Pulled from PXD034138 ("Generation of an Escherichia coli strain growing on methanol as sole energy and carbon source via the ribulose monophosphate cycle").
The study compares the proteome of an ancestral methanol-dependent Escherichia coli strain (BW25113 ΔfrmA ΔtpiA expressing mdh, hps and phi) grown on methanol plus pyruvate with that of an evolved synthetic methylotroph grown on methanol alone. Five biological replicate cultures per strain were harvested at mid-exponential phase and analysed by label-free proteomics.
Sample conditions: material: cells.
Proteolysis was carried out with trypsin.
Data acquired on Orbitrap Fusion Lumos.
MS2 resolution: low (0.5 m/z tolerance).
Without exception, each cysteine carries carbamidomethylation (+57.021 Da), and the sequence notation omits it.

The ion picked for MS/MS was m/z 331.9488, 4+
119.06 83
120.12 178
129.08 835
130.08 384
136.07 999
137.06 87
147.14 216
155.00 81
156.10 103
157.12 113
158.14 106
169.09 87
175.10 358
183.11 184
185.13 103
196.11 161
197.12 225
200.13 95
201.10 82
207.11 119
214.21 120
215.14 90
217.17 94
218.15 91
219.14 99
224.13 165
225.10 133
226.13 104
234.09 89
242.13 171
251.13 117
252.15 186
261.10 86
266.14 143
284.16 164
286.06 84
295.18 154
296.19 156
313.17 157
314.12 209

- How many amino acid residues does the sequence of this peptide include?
  11 residues long.

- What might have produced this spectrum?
  QLAYPINKLHK
Probability: 0.99

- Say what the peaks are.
  136.07: imm Y, 129.08: y1-H2O, 147.14: y1, 242.13: b2, 284.16: y2, 313.17: b3

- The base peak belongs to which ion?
  The signal at m/z 136.07 is annotated imm Y: the immonium ion of tyrosine.

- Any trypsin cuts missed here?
  Missed after K8; count 1.

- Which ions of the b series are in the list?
  b2 and b3.